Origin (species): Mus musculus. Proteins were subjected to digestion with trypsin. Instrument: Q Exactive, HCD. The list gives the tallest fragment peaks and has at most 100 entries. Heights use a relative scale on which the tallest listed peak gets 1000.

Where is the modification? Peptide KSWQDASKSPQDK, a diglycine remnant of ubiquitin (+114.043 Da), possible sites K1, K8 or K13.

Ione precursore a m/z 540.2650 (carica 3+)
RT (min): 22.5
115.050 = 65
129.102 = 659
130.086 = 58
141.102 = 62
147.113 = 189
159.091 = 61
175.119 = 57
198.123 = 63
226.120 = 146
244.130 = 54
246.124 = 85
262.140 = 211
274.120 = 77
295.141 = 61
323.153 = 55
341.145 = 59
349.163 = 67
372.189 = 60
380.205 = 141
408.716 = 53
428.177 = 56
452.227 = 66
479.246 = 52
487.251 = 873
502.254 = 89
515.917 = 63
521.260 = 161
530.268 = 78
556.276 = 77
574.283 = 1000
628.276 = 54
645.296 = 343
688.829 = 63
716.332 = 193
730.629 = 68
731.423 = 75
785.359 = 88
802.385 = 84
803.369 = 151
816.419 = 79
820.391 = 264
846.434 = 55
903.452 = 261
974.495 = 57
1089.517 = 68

The fragment evidence, y2 at 262.140, y4 at 487.251 and y5 at 574.283, agrees with K8 but not with K13. For b5 at 645.296, b6 at 716.332 and y7 at 903.452, K8 gives a match and placement on K1 gives none. KSWQDASK(gg)SPQDK, with K8 as the site.

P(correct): 99%
Assignments: y1 147.113; y2 262.140; y4 487.251; y4++ 244.130; y5 574.283; y6 816.419; y6++ 408.716; y7 903.452; y7++ 452.227; y8 974.495; y9 1089.517; b4 530.268; b5 645.296; b5++ 323.153; b6 716.332; b7 803.369; y1-H2O 129.102; y1-NH3 130.086; y3-H2O 372.189; y5-H2O 556.276; b2-H2O 198.123; b5-NH3 628.276; b7-H2O 785.359; int(PQ) 226.120; int(SW-CO) 246.124; int(SW) 274.120; int(PQD) 341.145; int(SPQD) 428.177; W immonium 159.091